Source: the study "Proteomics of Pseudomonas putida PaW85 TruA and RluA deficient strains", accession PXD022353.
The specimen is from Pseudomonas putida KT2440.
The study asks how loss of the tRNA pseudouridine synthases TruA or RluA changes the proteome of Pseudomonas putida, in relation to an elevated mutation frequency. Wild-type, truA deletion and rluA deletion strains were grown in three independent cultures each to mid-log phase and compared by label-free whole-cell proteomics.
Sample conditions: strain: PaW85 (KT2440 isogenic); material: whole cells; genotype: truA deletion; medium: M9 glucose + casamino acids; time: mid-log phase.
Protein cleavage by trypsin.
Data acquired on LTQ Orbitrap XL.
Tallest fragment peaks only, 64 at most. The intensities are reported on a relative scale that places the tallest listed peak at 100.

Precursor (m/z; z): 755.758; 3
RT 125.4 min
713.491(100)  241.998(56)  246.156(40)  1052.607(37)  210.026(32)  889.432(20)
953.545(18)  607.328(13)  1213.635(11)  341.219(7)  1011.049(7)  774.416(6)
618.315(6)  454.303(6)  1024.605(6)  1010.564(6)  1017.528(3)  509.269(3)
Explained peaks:
| m/z | ion |
|---|---|
| 246.16 | y2 |
| 618.32 | y6 |
| 774.42 | y8 |
| 889.43 | y9 |
| 1017.53 | y10 |
| 509.27 | y10++ |
| 1213.64 | y12 |
| 607.33 | y12++ |
| 953.55 | b8 |
| 1052.61 | b9 |
| 1010.56 | b19++ |
| 1024.61 | a9 |
Rank 1: VLIREDLNVPVKDGVVASDAR
Chance of being right: 0.90
Elemental formula: C98H169N29O32
Intensity explained: 45%
Cleavages seen: 7 of 20
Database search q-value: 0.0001
Measured neutral mass: 2264.252 Da
Order taken from the database: V1-N8, P10-V11, G14-V15, V16-D19, A20-R21